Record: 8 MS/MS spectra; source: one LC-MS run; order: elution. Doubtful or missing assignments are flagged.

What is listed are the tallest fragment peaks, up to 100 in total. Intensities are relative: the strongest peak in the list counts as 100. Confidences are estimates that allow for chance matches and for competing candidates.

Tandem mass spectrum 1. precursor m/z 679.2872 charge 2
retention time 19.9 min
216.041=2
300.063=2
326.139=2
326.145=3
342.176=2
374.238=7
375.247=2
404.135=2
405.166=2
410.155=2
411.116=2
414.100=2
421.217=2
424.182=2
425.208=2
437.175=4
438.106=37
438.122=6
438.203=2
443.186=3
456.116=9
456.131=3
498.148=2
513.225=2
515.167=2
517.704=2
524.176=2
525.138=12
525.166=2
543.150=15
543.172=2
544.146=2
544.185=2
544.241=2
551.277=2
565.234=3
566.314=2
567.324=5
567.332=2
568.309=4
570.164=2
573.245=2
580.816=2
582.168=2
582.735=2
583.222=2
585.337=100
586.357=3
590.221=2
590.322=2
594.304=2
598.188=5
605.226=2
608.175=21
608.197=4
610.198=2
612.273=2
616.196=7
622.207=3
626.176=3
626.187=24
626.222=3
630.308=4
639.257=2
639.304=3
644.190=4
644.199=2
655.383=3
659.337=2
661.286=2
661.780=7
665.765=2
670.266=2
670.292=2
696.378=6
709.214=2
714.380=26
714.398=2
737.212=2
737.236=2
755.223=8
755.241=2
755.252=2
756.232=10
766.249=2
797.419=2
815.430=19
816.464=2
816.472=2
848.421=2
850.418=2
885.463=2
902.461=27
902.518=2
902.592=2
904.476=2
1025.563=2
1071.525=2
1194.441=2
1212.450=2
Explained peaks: 374.24: y3; 585.34: y5; 714.38: y6; 815.43: y7; 902.46: y8; 573.25: y9(2+); 456.12: b3; 543.15: b4; 644.20: b5; 568.31: y5-17; 797.42: y7-18; 438.11: b3-18; 525.14: b4-18; 626.19: b5-18; 755.22: b6-18; 1194.44: b10-17; 326.15: PNN internal; 342.18: NNL internal; 216.04: imm Y(ph)
ID: (-17.03)-QTY(+79.97)STEPNNLK
Confidence: 99%
Calculated mass: 1356.5599 Da
From protein: Large ribosomal subunit protein eL28 (RPL28, P46779)

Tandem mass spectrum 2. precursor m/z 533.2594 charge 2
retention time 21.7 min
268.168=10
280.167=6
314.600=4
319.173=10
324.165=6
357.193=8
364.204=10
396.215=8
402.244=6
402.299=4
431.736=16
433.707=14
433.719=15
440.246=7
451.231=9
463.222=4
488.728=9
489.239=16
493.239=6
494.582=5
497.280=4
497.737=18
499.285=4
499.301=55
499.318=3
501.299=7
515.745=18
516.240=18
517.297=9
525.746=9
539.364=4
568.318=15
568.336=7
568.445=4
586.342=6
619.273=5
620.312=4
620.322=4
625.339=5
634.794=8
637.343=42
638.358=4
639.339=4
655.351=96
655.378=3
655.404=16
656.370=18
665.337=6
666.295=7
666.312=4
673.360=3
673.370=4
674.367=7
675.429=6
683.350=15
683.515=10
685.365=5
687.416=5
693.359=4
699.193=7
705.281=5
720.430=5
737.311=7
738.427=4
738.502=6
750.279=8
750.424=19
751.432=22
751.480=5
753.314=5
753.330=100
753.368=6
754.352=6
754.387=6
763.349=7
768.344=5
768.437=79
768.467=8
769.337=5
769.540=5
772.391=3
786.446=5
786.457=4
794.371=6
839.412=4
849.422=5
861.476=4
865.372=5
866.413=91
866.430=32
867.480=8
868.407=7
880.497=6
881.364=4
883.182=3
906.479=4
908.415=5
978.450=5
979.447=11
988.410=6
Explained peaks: 402.24: y3; 499.30: y4; 666.30: y5; 753.33: y6; 866.41: y7; 433.71: y7(2+); 497.74: y8(2+); 568.32: y5-98; 655.35: y6-98; 768.44: y7-98; 488.73: y8-18(2+)
ID: AQISS(+79.97)PNLR
Confidence: 99%
Calculated mass: 1064.5016 Da
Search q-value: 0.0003
From protein: SH3 and PX domain-containing protein 2A (SH3PXD2A, Q5TCZ1)

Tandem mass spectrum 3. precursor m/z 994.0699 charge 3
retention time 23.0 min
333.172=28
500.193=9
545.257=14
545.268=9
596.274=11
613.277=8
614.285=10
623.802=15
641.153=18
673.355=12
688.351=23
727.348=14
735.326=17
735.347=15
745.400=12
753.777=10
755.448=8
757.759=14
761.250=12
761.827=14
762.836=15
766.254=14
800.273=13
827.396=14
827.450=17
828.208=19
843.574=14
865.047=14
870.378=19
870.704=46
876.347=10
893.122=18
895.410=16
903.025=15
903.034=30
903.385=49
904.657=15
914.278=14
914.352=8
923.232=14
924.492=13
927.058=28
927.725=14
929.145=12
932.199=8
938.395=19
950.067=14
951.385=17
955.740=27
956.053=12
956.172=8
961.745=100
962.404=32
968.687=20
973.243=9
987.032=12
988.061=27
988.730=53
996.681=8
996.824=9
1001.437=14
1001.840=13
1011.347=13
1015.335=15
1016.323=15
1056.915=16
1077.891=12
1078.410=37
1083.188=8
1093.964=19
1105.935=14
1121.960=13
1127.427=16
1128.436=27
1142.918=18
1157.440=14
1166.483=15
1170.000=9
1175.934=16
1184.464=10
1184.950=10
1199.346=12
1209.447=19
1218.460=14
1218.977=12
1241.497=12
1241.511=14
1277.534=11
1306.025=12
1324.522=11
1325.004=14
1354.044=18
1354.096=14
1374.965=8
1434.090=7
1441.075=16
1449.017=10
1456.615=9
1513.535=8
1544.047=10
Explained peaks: 333.17: y3; 545.26: y5; 673.36: y6; 1077.89: y18(2+); 1127.43: y19(2+); 1184.46: y20(2+); 1354.04: y23(2+); 903.03: y23(3+); 500.19: b5; 613.28: b6; 1218.46: b21(2+); 1324.52: b23(2+); 727.35: y7-17; 614.29: y11-18(2+); 1175.93: y20-17(2+); 895.41: b9-98; 1209.45: b21-18(2+); 988.06: p-18(3+)
ID: DSAPELNVS(+79.97)SS(+79.97)ETEEDKEEAKPDGEK
Confidence: 25%
Other possibilities: DSAPELNVS(+79.97)S(+79.97)SETEEDKEEAKPDGEK (20%); DSAPELNVS(+79.97)SSET(+79.97)EEDKEEAKPDGEK (15%); DSAPELNVSS(+79.97)S(+79.97)ETEEDKEEAKPDGEK (10%)
The site of the modification is ambiguous.

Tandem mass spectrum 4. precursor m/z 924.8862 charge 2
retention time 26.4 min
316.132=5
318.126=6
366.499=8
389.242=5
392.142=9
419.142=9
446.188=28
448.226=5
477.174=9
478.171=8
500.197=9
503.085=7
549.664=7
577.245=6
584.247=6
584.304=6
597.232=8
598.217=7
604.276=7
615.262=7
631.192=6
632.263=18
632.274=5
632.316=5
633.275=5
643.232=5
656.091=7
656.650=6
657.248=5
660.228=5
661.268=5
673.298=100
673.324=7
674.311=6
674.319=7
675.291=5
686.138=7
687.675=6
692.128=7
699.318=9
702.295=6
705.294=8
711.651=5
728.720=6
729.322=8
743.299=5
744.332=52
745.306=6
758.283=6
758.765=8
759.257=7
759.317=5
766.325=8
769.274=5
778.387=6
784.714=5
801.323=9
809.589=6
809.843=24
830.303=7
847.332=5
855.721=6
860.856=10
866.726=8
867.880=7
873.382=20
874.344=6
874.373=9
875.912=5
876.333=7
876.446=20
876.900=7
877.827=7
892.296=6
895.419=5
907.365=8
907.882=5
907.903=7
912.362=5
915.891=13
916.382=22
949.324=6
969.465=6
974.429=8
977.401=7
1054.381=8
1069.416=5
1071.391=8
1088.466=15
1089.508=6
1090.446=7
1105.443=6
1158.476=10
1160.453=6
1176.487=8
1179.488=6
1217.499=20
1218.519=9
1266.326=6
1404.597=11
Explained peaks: 477.17: y3; 673.30: y5; 744.33: y6; 873.38: y7; 974.43: y8; 1088.47: y9; 1217.50: y10; 702.30: y11(2+); 766.33: y12(2+); 809.84: y13(2+); 874.37: y14(2+); 318.13: b3; 446.19: b4; 632.26: b5; 1105.44: b9; 1176.49: b10; 801.32: y13-17(2+); 743.30: b6-18; 1158.48: b10-18; 604.28: a5; 875.91: p-98(2+); 915.89: p-18(2+); 916.38: p-17(2+)
ID: TESQWENTEAPVSY(+79.97)K
Confidence: 95%
Calculated mass: 1847.7615 Da
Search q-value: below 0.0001
From protein: Zinc finger protein with KRAB and SCAN domains 4 (ZKSCAN4, Q969J2)

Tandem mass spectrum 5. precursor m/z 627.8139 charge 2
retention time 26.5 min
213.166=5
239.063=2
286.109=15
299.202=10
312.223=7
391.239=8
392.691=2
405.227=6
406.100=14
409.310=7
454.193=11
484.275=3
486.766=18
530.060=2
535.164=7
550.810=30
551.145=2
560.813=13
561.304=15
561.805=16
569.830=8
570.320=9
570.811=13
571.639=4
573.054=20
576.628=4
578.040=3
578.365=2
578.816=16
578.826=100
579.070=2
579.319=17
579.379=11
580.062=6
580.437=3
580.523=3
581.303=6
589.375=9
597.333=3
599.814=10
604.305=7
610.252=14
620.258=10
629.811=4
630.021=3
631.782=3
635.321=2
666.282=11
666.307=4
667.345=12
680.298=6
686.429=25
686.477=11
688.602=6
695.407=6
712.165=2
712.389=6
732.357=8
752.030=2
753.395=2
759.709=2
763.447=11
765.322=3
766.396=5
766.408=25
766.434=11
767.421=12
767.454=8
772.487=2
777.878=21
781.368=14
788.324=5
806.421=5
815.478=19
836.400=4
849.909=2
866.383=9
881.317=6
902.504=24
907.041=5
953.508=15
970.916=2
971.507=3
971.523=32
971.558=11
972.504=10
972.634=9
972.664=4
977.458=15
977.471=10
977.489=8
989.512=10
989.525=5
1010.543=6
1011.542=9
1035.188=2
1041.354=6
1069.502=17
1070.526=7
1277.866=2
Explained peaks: 391.24: y3; 589.38: y5; 686.43: y6; 815.48: y7; 902.50: y8; 1069.50: y9; 765.32: b7; 977.47: b9; 971.52: y9-98; 667.35: b7-98; 766.41: b8-98; 1010.54: b10-98; 578.83: p-98(2+)
ID: GKS(+79.97)SEPVVIMK
Confidence: 90%
Other possibilities: GKSS(+79.97)EPVVIMK (10%)
The site of the modification is ambiguous.
Calculated mass: 1253.6091 Da
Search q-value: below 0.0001
From protein: Proliferation marker protein Ki-67 (MKI67, P46013)

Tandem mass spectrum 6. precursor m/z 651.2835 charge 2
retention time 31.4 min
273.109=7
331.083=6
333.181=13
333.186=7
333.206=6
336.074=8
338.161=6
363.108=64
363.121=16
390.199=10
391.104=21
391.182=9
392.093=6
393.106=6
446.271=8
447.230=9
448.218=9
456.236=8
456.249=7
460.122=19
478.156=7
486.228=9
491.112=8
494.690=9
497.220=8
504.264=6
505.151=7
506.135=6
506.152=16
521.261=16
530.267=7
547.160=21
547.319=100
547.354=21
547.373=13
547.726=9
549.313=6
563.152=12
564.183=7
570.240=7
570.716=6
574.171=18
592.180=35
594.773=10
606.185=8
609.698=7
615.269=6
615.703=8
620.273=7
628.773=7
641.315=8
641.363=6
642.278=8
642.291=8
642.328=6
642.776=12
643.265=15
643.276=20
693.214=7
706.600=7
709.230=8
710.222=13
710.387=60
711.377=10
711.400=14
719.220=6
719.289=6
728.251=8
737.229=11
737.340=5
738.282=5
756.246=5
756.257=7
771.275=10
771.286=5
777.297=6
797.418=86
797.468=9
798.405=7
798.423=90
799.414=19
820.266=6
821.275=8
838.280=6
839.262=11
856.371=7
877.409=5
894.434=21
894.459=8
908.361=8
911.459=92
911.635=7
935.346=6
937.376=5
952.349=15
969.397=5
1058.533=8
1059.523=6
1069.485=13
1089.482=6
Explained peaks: 333.19: y3; 446.27: y4; 547.32: y5; 710.39: y6; 797.42: y7; 911.46: y8; 456.24: y8(2+); 1058.53: y9; 391.10: b2; 505.15: b3; 592.18: b4; 390.20: y7-18(2+); 894.43: y8-17; 447.23: y8-18(2+); 521.26: y9-17(2+); 574.17: b4-18; 737.23: b5-18; 838.28: b6-18; 839.26: b6-17; 952.35: b7-17; 363.11: a2; 564.18: a4; 642.28: p-18(2+); 642.78: p-17(2+)
ID: Y(+79.97)FNSYTLTGR
Confidence: 99%
Calculated mass: 1300.5489 Da
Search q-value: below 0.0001
From protein: ATP synthase F(0) complex subunit k, mitochondrial (ATP5MK, Q96IX5)

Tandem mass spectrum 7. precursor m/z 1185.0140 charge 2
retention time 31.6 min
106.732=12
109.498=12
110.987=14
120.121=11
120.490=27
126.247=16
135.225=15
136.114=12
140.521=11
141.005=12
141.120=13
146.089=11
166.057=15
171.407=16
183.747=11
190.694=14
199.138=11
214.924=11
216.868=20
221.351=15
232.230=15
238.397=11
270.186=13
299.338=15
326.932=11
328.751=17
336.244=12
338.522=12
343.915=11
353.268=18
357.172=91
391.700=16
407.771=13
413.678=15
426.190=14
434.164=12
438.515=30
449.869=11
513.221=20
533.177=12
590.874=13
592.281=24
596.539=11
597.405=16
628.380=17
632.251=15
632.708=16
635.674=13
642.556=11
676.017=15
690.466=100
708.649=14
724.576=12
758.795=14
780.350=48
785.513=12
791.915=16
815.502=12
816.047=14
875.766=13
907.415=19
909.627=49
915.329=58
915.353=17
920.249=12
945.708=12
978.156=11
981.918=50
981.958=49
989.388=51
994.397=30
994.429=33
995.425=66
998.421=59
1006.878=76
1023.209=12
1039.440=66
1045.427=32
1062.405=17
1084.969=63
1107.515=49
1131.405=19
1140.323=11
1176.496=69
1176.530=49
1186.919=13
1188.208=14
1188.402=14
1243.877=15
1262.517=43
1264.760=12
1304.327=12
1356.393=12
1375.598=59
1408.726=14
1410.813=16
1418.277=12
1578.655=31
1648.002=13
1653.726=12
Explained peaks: 994.43: y9; 1107.52: y10; 1062.41: b9; 1262.52: b11; 1375.60: b12; 989.39: y17-17(2+); 1039.44: y18-18(2+); 357.17: b4-18; 915.35: b8-18; 1131.41: b10-18; 1176.50: p-17(2+)
ID: TTATVDTY(+79.97)ESLLSDSNSNQSR
Confidence: 60%

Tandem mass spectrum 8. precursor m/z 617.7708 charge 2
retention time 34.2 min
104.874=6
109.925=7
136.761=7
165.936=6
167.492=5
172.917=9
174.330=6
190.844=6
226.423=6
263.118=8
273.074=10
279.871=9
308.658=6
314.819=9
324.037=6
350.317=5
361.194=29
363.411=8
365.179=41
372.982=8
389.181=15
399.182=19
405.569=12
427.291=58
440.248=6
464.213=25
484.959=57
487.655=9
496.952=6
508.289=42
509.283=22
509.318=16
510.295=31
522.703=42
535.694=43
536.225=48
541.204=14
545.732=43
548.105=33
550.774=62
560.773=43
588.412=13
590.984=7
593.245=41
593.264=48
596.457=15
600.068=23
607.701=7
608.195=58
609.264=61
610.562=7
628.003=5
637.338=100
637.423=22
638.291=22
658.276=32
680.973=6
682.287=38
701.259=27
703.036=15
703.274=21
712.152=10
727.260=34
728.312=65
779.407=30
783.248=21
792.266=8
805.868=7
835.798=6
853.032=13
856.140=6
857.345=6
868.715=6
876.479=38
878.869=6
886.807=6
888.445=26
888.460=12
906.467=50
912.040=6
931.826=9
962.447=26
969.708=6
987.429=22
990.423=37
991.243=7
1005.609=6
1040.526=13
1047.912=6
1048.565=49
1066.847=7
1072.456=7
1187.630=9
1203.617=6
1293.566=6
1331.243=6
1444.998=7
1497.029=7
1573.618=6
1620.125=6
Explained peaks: 508.29: y4; 637.34: y5; 727.26: b6; 906.47: y8-98; 987.43: y8-17; 962.45: b9-98; 609.26: p-17(2+)
ID: ETSS(+79.97)LESFVR
Confidence: 50%
Other possibilities: ETS(+79.97)SLESFVR (35%)
The site of the modification is ambiguous.
From protein: E3 ubiquitin-protein ligase HECTD1 (HECTD1, Q9ULT8)

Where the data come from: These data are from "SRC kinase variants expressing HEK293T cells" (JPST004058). The biological source of the sample is Homo sapiens. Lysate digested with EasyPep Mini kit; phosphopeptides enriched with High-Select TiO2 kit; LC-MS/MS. Sample details: strain: HEK293T; material: cell lysate; extract: TiO2 phosphopeptide enrichment. Proteins were cut into peptides with trypsin.